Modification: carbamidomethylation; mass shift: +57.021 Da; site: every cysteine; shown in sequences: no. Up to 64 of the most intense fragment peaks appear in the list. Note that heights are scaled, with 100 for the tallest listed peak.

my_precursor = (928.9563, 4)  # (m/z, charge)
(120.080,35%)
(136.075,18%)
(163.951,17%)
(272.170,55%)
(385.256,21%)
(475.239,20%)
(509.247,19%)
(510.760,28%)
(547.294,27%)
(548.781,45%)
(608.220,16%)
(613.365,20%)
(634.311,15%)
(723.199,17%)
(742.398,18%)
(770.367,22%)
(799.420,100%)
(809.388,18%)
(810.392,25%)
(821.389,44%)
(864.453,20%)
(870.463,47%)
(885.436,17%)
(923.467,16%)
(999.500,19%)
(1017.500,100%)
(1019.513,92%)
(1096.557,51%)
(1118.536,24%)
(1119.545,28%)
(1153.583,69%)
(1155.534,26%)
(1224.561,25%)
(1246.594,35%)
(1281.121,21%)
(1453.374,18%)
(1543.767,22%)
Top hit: LSQQHSQPLPTGPGLEGFEEDGAALGPEAGEEVLPR [strong]
Modified residues: none; Chemical formula: C161H250N44O57; Mass error: -1.5 ppm; Explained intensity: 50%; Bonds covered: 12 of 35; Taxon: Homo sapiens; Measured neutral mass: 3711.796 Da; Order not shown by the fragments: L1-Q7, P8-L9, P10-G17, F18-L25, E32-V33, P35-R36
Ion assignments: y7 (799.420), b9 (1019.513), y11 (1153.583), y2 (272.170), y10 (1096.557), y8 (870.463), y10^2 (548.781), imm F (120.080), y3 (385.256), b17^2 (864.453), y5 (613.365), y9 (999.500), b7 (809.388), y6 (742.398)

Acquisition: The peptides come from proteins digested with trypsin. Acquisition details: instrument Orbitrap Exploris 480, fragmentation HCD.